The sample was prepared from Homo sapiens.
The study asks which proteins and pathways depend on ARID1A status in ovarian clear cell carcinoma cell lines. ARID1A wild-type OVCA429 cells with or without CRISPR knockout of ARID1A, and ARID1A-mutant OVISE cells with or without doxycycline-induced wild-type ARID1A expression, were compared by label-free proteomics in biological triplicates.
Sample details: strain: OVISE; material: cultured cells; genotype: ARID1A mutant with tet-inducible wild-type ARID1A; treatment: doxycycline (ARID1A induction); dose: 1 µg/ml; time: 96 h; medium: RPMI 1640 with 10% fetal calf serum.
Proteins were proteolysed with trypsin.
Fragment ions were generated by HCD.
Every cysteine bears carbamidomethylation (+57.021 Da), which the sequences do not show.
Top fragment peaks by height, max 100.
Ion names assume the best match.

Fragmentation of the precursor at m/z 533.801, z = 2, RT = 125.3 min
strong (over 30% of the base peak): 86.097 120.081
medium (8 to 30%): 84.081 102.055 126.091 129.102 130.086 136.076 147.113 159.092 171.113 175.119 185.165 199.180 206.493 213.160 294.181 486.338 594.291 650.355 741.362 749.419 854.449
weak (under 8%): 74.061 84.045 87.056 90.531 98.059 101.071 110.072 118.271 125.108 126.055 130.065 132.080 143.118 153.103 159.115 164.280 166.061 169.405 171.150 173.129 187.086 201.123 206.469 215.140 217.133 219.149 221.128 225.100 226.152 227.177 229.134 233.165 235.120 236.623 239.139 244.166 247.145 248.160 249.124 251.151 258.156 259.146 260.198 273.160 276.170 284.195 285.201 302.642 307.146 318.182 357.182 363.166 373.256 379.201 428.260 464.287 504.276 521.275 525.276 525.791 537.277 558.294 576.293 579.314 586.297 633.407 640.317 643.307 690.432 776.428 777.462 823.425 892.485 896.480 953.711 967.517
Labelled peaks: 147.113: y_1; 294.181: y_2; 464.287: y_4; 579.314: y_5; 650.355: y_6; 749.419: y_7; 896.480: y_8; 171.113: b_1; 318.182: b_2; 129.102: y_1-18; 130.086: y_1-17; 276.170: y_2-18; 643.307: b_6-17; 143.118: a_1; 84.081: immonium K-17; 86.097: immonium L/I; 120.081: immonium F
Matches:
  (+42.01)-KFVADGIFK (confident, 98%)
Theoretical neutral mass: 1065.5859 Da
Backbone bonds with an ion: 7 of 8
Protein's organism: Homo sapiens
Order not shown by the fragments: G6-I7